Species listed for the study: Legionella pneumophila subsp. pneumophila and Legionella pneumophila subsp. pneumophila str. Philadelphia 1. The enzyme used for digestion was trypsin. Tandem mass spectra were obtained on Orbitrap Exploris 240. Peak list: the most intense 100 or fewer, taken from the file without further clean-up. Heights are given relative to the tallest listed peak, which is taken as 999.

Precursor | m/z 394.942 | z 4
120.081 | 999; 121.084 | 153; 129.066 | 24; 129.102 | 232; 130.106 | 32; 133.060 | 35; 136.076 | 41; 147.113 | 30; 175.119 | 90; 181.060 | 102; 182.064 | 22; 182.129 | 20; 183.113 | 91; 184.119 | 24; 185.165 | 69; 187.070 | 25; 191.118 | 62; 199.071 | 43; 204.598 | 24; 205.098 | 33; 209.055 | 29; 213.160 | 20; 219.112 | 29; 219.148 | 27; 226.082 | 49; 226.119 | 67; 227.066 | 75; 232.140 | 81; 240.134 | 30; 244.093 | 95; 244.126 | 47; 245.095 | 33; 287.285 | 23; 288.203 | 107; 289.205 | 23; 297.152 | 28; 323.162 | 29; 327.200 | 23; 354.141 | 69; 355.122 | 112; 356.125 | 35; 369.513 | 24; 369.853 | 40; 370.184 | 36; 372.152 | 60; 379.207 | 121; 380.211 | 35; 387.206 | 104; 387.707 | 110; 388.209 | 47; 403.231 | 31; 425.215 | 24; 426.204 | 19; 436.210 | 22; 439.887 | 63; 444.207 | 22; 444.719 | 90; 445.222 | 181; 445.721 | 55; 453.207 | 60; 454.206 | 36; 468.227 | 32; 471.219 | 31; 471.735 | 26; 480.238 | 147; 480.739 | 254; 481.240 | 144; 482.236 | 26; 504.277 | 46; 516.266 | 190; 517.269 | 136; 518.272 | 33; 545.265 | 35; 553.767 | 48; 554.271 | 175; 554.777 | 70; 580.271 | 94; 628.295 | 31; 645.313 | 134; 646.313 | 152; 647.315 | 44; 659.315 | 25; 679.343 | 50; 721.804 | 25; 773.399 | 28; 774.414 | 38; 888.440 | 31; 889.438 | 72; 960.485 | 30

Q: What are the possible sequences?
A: QDQVFADKEHFGR 99%

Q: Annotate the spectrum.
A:
immonium F	120.081
immonium F 13C	121.084
y1	175.119
int. AD	187.070
int. FA-CO	191.118
int. FG	205.098
int. FA	219.112
b2-H2O	226.082
b2-NH3	227.066
y2	232.140
b2	244.093
b2 13C	245.095
y5^2	323.162
b3-H2O	354.141
b3-NH3	355.122
b3-NH3 13C	356.125
y9^3	369.513
b3	372.152
y3	379.207
y3 13C	380.211
y6^2	387.206
y7-NH3^2	436.210
int. ADKE	444.207
y7^2	444.719
y11^3	445.222
b4-H2O	453.207
b4-H2O 13C	454.206
b4	471.219
y8^2	480.238
y4	516.266
y4 13C	517.269
y4 13C2	518.272
y9-NH3^2	545.265
y9^2	553.767
y5	645.313
y6	773.399
y7	888.440

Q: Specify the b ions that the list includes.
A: b2, b3 and b4.

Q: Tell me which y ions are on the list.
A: y1, y2, y3, y4, y5, y6, y7, y8, y9 and y11.

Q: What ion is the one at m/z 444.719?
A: m/z 444.719 corresponds to y7^2, i.e. the last 7 residues (DKEHFGR), charge 2+.